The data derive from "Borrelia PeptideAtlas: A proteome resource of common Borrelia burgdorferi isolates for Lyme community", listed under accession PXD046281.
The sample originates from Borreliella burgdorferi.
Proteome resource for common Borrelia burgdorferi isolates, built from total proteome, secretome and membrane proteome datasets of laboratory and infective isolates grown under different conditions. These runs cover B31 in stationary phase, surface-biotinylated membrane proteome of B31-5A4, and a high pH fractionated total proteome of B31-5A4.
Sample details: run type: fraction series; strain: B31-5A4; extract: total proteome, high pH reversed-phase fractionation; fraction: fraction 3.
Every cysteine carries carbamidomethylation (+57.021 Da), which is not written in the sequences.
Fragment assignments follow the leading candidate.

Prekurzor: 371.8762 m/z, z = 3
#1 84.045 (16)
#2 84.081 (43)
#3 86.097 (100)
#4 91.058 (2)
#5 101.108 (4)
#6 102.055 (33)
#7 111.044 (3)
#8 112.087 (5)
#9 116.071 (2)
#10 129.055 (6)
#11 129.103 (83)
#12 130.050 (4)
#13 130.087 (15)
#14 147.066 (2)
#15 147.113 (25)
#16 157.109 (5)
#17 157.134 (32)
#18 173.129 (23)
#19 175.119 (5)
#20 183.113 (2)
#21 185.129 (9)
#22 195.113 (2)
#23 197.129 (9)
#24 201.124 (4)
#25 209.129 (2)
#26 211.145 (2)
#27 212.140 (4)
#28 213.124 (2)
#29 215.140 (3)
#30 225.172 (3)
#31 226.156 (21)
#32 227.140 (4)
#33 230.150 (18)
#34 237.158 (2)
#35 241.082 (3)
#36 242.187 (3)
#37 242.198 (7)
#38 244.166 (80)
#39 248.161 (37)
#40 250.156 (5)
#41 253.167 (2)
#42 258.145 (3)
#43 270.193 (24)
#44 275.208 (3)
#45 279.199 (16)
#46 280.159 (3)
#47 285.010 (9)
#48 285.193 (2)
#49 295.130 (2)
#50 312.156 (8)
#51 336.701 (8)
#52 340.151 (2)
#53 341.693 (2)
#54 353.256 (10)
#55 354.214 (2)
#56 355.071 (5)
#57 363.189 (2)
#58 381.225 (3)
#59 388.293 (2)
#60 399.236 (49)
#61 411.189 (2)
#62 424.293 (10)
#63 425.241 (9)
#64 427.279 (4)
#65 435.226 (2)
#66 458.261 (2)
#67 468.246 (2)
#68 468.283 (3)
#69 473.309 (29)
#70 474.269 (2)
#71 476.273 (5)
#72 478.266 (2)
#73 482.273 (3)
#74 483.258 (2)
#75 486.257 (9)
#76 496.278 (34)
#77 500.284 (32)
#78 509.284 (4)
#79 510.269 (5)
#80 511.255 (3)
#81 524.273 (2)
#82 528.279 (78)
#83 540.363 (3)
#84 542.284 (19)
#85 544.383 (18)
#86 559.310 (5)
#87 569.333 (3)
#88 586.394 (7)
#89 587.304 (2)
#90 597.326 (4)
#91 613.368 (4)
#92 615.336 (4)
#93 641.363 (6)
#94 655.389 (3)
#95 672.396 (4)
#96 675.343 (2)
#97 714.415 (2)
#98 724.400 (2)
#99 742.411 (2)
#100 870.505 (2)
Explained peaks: 147.11 -> y1, 244.17 -> y2, 399.24 -> b3, 528.28 -> b4, 742.41 -> b6, 129.10 -> y1-H2O, 130.09 -> y1-NH3, 226.16 -> y2-H2O, 227.14 -> y2-NH3, 354.21 -> y3-H2O, 468.28 -> y4-NH3, 569.33 -> y5-NH3, 381.23 -> b3-H2O, 510.27 -> b4-H2O, 511.26 -> b4-NH3, 724.40 -> b6-H2O, 500.28 -> a4, 714.42 -> a6, 84.05 -> imm E-H2O, 84.08 -> imm K-NH3, 86.10 -> imm L/I, 101.11 -> imm K, 102.06 -> imm E, 112.09 -> imm R-NH3
First choice: (ac)-IRSETLQPK
Estimated probability: 90%
Formula: C48H84N14O16 | Theoretical neutral mass: 1112.6190 Da | Matched intensity: 54% | Backbone bonds with an ion: 5 of 8 | Precursor neutral mass: 1112.607 Da